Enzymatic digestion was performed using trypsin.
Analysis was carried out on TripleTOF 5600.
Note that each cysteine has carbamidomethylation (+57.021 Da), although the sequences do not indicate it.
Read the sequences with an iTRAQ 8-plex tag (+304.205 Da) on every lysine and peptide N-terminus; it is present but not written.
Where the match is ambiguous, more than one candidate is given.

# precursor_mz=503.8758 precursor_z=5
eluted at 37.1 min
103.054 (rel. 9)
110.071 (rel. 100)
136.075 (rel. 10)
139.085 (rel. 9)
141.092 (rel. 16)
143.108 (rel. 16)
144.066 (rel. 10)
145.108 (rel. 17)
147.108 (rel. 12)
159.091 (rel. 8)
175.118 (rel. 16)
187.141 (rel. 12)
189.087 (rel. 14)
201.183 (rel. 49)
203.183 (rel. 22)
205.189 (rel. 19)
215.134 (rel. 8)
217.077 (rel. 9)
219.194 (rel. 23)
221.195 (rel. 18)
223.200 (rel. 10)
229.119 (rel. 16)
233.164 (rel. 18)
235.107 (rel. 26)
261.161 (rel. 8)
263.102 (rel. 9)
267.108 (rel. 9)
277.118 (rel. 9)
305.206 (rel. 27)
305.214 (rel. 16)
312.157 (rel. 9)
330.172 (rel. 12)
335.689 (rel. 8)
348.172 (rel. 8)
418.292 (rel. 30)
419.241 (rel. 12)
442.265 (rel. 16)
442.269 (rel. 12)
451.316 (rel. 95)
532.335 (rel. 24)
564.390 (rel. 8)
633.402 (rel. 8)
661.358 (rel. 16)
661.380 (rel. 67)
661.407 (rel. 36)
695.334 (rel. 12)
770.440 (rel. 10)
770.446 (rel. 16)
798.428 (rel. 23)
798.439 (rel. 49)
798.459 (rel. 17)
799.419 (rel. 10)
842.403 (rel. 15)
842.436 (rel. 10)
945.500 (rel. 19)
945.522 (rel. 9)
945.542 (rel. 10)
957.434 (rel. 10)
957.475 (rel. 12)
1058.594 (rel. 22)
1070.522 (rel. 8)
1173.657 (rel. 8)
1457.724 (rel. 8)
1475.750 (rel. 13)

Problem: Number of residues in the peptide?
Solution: Number of residues: 16.

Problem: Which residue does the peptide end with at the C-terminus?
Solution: That is lysine (K).

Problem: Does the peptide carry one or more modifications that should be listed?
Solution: No, nothing to report.

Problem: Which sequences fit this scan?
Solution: LNEHFLNTSDFLDTIK
Match confidence: 99%
Next best: nothing close

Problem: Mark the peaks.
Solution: H immonium at 110.071, b1 at 418.292, y1 at 451.316, b2 at 532.335, b3 at 661.380, a4 at 770.440, b4 at 798.439, b5 at 945.500, b6 at 1058.594, b10-H2O at 1457.724, b10 at 1475.750

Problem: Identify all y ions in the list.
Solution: y1.